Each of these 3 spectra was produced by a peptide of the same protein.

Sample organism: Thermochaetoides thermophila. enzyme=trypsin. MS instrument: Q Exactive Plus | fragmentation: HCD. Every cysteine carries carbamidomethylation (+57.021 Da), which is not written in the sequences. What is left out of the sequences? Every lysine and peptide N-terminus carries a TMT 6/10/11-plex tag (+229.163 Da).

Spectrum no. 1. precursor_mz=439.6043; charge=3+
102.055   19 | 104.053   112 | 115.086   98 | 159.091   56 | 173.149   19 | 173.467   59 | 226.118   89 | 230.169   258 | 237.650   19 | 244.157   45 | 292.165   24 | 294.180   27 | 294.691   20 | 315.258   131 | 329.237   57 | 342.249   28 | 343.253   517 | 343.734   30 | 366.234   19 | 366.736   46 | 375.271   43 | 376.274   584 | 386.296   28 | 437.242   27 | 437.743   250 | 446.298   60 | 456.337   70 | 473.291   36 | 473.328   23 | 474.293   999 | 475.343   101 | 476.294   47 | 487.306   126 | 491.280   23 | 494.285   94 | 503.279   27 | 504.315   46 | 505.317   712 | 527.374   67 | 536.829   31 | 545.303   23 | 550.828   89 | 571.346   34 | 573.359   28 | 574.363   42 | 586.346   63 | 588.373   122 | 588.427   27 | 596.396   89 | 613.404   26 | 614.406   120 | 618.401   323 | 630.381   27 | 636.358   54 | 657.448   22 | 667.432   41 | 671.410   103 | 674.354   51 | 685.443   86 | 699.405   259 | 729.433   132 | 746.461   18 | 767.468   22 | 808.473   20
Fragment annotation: 376.27 (y1) | 505.32 (y2) | 618.40 (y3) | 746.46 (y4) | 343.25 (b1) | 474.29 (b2) | 571.35 (b3) | 699.41 (b4) | 487.31 (y2-H2O) | 244.16 (y2-H2O++) | 729.43 (y4-NH3) | 315.26 (a1) | 446.30 (a2) | 671.41 (a4) | 226.12 (internal PQ) | 102.06 (imm E) | 104.05 (imm M) | 230.17 (cleaved tag)
Best match: IMPQLEK
Est. probability: 99%

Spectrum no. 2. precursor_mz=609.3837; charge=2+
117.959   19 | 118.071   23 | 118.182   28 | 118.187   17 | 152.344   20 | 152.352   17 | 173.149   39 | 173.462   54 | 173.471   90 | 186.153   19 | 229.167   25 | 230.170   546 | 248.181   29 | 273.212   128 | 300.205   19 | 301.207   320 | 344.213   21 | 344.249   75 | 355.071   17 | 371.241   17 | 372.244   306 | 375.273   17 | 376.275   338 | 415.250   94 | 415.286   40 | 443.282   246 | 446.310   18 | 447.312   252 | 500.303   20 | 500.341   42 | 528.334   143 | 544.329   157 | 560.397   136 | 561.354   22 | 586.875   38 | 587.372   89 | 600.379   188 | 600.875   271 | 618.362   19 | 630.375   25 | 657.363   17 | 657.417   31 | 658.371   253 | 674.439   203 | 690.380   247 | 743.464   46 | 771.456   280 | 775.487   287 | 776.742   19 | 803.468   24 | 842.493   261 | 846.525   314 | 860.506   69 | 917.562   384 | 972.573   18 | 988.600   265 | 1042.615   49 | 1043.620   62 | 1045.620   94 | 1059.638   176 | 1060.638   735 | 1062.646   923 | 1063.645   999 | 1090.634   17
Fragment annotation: 376.28 (y1) | 447.31 (y2) | 560.40 (y3) | 674.44 (y4) | 775.49 (y5) | 846.53 (y6) | 917.56 (y7) | 301.21 (b1) | 372.24 (b2) | 443.28 (b3) | 544.33 (b4) | 658.37 (b5) | 771.46 (b6) | 842.49 (b7) | 657.42 (y4-NH3) | 415.25 (y6-NH3++) | 273.21 (a1) | 344.25 (a2) | 415.29 (a3) | 630.38 (a5) | 743.46 (a6) | 600.38 (prec-H2O++) | 600.88 (prec-NH3++) | 230.17 (cleaved tag)
Best match: AAATNLAK
Est. probability: 99%

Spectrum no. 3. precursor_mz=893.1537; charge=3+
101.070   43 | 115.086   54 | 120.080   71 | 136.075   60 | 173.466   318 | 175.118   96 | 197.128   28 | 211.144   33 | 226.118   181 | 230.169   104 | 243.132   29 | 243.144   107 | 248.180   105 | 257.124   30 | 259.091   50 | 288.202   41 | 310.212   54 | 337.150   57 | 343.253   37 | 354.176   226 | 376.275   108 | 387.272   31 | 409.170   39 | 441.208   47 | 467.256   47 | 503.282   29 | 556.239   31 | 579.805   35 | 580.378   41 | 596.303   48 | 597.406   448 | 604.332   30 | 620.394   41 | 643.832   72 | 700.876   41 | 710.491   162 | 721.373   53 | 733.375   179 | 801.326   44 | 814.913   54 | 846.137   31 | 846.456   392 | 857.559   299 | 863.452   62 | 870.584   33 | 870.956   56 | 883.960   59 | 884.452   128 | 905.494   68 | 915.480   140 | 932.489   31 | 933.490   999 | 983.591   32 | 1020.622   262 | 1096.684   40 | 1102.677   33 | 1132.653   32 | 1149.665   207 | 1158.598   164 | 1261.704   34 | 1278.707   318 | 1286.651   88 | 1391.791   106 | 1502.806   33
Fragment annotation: 175.12 (y1) | 288.20 (y2) | 387.27 (y3) | 597.41 (y5) | 710.49 (y6) | 857.56 (y7) | 1020.62 (y8) | 1149.67 (y9) | 1278.71 (y10) | 1391.79 (y11) | 343.25 (b1) | 503.28 (b2) | 604.33 (b3) | 733.38 (b4) | 846.46 (b5) | 933.49 (b6) | 1158.60 (b8) | 1286.65 (b9) | 580.38 (y5-NH3) | 915.48 (b6-H2O) | 905.49 (a6) | 211.14 (internal IP) | 226.12 (internal PQ) | 243.13 (internal EL) | 257.12 (internal QQ) | 259.09 (internal EE) | 310.21 (internal PLV) | 354.18 (internal PQQ) | 441.21 (internal SPQQ) | 596.30 (internal PQQIE) | 101.07 (imm Q) | 120.08 (imm F) | 136.08 (imm Y) | 230.17 (cleaved tag)
Best match: ICTELSPQQIEEYFIPLVIR
Est. probability: 99%

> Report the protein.
Phosphatase PP2A regulatory subunit A/Splicing factor 3B subunit 1-like HEAT repeat domain-containing protein (CTHT_0026380, G0S6I9, Chaetomium thermophilum).

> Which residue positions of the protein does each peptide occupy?
ICTELSPQQIEEYFIPLVIR (115-134), AAATNLAK (184-191), IMPQLEK (571-577).

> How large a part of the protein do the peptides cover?
They account for 35 of the protein's 612 residues (6%).